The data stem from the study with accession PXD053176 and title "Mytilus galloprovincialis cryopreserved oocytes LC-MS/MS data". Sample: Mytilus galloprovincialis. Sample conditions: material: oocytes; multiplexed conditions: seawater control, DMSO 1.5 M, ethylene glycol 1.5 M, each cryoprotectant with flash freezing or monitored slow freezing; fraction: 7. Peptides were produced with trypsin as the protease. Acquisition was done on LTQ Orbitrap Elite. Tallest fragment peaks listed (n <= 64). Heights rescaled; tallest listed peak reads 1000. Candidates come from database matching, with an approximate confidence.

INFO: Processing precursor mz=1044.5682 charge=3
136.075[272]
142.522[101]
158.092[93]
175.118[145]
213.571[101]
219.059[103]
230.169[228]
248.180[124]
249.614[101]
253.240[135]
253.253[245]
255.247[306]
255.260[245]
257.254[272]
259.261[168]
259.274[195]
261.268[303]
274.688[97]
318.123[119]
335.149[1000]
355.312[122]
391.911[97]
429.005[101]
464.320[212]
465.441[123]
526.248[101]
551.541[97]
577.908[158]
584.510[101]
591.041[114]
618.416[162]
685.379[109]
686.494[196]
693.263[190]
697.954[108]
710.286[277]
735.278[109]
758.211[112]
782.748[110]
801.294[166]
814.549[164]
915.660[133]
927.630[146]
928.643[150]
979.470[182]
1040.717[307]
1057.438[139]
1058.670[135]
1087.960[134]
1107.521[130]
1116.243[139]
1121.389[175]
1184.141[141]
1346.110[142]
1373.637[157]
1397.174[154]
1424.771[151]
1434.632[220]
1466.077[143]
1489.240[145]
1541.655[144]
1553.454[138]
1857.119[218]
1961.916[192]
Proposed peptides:
* [TMT6plex]-K[TMT6plex]VQLLLTVETDYYQGVIPYDC[Carbamidomethyl]R, 90%
Elemental formula: C137[13C]8H229N31[15N]2O41S
Precursor mass error: +1.6 ppm
Matched intensity: 33%
Bond coverage: 9 of 21
Protein match: ZP domain-containing protein (MGAL_10B089244, A0A8B6GJD2)
Organism: Mytilus galloprovincialis
Residues the ladder does not order: K1-V2, L6-Y13, G15-I17, P18-D20
Fragment assignments:
mz,ion
136.08,imm. Y
158.09,y1-NH3
175.12,y1
230.17,tag ion
318.12,y2-NH3
335.15,y2
464.32,b4++
686.49,b2
693.26,y5-NH3
710.29,y5
814.55,b3
927.63,b4
979.47,y8
1040.72,b5
1107.52,y9